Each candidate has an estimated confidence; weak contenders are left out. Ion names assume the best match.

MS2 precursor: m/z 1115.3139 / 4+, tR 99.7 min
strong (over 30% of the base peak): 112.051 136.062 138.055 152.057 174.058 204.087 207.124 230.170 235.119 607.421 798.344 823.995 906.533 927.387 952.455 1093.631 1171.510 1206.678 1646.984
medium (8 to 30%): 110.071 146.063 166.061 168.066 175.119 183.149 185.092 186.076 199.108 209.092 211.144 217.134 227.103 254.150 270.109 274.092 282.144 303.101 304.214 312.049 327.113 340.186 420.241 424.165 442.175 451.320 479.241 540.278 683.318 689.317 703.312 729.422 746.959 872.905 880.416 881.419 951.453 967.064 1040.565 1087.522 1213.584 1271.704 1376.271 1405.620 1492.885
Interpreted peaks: [(175.119, "y1"), (607.421, "y2"), (304.214, "y2++"), (906.533, "y5"), (746.959, "y8++"), (1646.984, "y10"), (823.995, "y10++"), (967.064, "y13++"), (1093.631, "y16++"), (729.422, "y16+++"), (1206.678, "y18++"), (1376.271, "y21++"), (174.058, "b1"), (303.101, "b2"), (146.063, "a1"), (254.150, "PGV internal"), (282.144, "PPS internal"), (340.186, "PLE internal"), (442.175, "PPSC[Carbamidomethyl] internal"), (479.241, "PFPH internal"), (540.278, "PGVSAQ internal"), (683.318, "PPSC[Carbamidomethyl]IQ internal"), (110.071, "Imm-H")]
Plausible peptides:
1) [Acetyl]-MEPPSC[Carbamidomethyl]IQDEPFPHPLEPEPGVSAQPGPGK[TMTpro]PSDK[TMTpro]R (prob. 90%)
PTMs: acetylation on the N-terminus, carbamidomethylation on C6, a TMTpro tag on K30 and a TMTpro tag on K34
Calculated monoisotopic mass: 4457.2281 Da
Mass error: -0.4 ppm
Cleavages seen: 11 of 34
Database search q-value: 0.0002

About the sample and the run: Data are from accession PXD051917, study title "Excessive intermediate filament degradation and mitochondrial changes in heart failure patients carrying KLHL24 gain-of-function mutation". Sample origin: Homo sapiens. The study asks how a gain-of-function mutation in the ubiquitin ligase adaptor KLHL24 causes heart failure. It compares patient-derived induced pluripotent stem cell cardiomyocytes carrying the mutation with gene-repaired isogenic controls by TMT proteomics, and patient left ventricle tissue with control tissue by label-free proteomics. Protein digestion was performed with trypsin. The fragmentation method was HCD, and the measurements were made on Orbitrap Exploris 480.